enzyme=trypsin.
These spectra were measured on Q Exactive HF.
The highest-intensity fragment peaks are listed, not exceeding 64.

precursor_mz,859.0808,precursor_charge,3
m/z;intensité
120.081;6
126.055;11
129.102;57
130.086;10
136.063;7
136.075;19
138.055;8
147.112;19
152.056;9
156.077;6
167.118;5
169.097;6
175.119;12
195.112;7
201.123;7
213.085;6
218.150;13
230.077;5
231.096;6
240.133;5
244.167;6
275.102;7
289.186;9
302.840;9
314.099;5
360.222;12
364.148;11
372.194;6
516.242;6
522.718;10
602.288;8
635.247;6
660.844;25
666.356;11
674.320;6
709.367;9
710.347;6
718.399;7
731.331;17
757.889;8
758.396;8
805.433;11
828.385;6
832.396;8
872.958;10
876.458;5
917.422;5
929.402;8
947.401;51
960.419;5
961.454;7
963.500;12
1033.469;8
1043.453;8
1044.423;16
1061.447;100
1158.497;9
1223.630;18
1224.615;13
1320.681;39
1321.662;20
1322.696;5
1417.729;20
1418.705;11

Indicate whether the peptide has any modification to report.
No, none to report.

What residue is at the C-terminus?
K, lysine.

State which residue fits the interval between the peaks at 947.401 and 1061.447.
Difference 114.046, in line with asparagine (N) (residue mass 114.043).

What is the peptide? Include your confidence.
TNRTEETDNPPPPYSASASTVAAAK
Conf.: secure

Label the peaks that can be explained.
129.102 [y(1)-H2O], 130.086 [y(1)-NH3], 136.075 [immonium Y], 147.112 [y(1)], 167.118 [int. PP-CO], 195.112 [int. PP], 201.123 [y(2)-NH3], 213.085 [int. TE-H2O], 218.150 [y(2)], 230.077 [int. DN], 231.096 [int. TE], 289.186 [y(3)], 360.222 [y(4)], 372.194 [b(3)], 516.242 [int. RTEE], 522.718 [b(9)-NH3(2+)], 602.288 [b(5)], 660.844 [y(14)(2+)], 709.367 [y(15)(2+)], 718.399 [y(8)], 731.331 [b(6)], 757.889 [y(16)(2+)], 758.396 [y(16)(2+) isotope], 805.433 [y(9)], 832.396 [b(7)], 929.402 [b(17)(2+)], 947.401 [b(8)], 963.500 [y(11)], 1043.453 [b(9)-H2O], 1044.423 [b(9)-NH3], 1061.447 [b(9)], 1158.497 [b(10)], 1223.630 [y(13)], 1320.681 [y(14)], 1417.729 [y(15)]

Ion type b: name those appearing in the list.
b3, b5, b6, b7, b8, b9, b10 and b17.

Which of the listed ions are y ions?
y1, y2, y3, y4, y8, y9, y11, y13, y14, y15 and y16.